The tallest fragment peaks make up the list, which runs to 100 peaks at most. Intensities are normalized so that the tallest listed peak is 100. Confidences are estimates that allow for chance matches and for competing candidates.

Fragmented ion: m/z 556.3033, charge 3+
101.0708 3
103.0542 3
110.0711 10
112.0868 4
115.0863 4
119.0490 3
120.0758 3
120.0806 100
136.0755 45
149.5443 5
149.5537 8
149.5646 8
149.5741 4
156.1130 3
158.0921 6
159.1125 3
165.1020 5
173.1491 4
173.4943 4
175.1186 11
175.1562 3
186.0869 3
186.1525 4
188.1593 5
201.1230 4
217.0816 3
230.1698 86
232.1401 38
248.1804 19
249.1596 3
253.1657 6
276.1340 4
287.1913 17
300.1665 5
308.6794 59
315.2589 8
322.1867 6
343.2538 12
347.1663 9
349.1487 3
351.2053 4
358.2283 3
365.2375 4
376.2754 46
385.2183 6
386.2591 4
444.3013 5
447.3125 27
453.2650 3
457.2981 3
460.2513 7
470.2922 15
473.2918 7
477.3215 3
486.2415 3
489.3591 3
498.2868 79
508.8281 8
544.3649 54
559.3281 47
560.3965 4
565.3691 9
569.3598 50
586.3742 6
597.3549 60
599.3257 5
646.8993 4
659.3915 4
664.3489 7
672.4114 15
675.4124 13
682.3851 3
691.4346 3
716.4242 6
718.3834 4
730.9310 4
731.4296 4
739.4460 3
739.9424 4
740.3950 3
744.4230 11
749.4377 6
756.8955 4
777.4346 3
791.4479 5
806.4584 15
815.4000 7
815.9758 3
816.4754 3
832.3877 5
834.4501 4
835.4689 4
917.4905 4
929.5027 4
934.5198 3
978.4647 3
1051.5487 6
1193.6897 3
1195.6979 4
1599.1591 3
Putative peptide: (tmt)-ITDLYTDLRDGR
Confidence: 99%
Modified residues: a TMT 6/10/11-plex tag on the N-terminus
Formula: C69[13C]4H120N19[15N]O24
Explained intensity: 33%
Measured neutral mass: 1665.888 Da
Residues whose order the peaks leave open: T6-D7, L8-R9
Explained peaks: 112.0868 is imm(R-NH3); 136.0755 is imm(Y); 158.0921 is y1-NH3; 175.1186 is y1; 230.1698 is cleaved tag; 232.1401 is y2; 300.1665 is y5-NH3++; 308.6794 is y5++; 315.2589 is a1; 343.2538 is b1; 347.1663 is y3; 385.2183 is int DLR; 444.3013 is b2; 486.2415 is y4-NH3; 559.3281 is b3; 599.3257 is y5-NH3; 672.4114 is b4; 718.3834 is b10++; 815.4000 is y7-NH3; 835.4689 is b5; 978.4647 is y8-NH3; 1051.5487 is b7
Apparently also in the isolation window: (tmt)-GPNVFQGYLK(tmt)DPAK(tmt) [z=4] - 376.2754 is y1; 447.3125 is y2; 498.2868 is b3; 544.3649 is y3; 597.3549 is b4; 659.3915 is y4; 744.4230 is b5; 929.5027 is b7

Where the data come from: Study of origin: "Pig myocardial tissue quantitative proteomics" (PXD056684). Material from Sus scrofa domesticus was analysed. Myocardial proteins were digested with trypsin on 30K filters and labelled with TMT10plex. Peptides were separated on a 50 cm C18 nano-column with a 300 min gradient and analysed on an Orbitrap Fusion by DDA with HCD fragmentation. Digestion: trypsin. Precursors were fragmented using HCD; instrument: Orbitrap Fusion.